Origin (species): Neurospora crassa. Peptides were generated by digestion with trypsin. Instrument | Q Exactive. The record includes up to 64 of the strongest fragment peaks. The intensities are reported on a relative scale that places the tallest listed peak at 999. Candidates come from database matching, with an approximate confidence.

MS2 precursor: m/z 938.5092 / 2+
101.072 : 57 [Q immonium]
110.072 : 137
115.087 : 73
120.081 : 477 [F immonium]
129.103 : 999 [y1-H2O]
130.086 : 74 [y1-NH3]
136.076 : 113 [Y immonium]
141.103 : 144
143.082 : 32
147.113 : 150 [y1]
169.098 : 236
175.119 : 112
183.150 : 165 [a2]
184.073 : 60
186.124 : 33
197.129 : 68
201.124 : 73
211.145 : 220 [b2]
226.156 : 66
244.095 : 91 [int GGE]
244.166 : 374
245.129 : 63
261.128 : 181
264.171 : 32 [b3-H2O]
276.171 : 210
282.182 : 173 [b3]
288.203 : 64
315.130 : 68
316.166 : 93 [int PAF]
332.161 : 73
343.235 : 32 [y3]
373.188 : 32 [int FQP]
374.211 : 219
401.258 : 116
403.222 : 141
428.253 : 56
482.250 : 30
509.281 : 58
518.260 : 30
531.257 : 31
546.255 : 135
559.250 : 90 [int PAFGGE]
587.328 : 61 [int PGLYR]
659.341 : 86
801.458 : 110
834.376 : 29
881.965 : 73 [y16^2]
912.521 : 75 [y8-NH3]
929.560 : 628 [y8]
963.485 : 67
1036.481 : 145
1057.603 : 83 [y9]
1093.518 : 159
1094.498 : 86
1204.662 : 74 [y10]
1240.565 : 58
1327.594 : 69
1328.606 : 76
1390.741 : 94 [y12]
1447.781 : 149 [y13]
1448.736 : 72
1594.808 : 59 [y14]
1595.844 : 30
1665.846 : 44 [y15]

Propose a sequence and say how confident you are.
LPAFGGEFQPGLYRPVK, probability 98%

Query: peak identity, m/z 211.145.
m/z 211.145 is assigned as b2, that is, the first 2 residues (LP), charge 1+.

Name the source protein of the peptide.
GPR/FUN34 family protein (NCU06043, Q7S507), residues 59 to 75.

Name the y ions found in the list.
y1, y3, y8, y9, y10, y12, y13, y14, y15 and y16.

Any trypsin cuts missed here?
No missed sites.